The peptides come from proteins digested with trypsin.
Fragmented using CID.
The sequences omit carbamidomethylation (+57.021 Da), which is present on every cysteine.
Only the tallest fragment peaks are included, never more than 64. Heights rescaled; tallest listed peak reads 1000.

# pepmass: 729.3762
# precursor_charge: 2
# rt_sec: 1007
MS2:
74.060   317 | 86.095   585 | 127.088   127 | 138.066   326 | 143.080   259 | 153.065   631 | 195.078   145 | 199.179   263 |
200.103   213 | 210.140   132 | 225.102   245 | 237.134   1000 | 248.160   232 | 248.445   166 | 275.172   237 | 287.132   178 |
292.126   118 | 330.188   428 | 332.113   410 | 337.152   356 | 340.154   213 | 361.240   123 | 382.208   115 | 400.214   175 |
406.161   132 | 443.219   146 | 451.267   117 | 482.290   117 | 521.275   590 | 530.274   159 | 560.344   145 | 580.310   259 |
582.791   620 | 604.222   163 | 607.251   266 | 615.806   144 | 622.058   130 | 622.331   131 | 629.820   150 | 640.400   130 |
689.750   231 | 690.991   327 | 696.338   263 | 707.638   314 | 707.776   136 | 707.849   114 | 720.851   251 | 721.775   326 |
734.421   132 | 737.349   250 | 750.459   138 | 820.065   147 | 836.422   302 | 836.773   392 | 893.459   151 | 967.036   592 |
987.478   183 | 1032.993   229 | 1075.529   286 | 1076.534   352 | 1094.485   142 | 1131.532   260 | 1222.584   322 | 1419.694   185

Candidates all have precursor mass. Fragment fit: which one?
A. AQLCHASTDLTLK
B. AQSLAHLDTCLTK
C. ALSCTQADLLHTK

It is B, AQSLAHLDTCLTK.

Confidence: 0.99
Explained peaks:
y2: 248.160
y3: 361.240
y4: 521.275
y5: 622.331
y6: 737.349
y8: 987.478
y11++: 629.820
b2: 200.103
b3: 287.132
b4: 400.214
b8: 836.422
b4-H2O: 382.208
precursor-NH3++: 720.851
imm T: 74.060
imm L/I: 86.095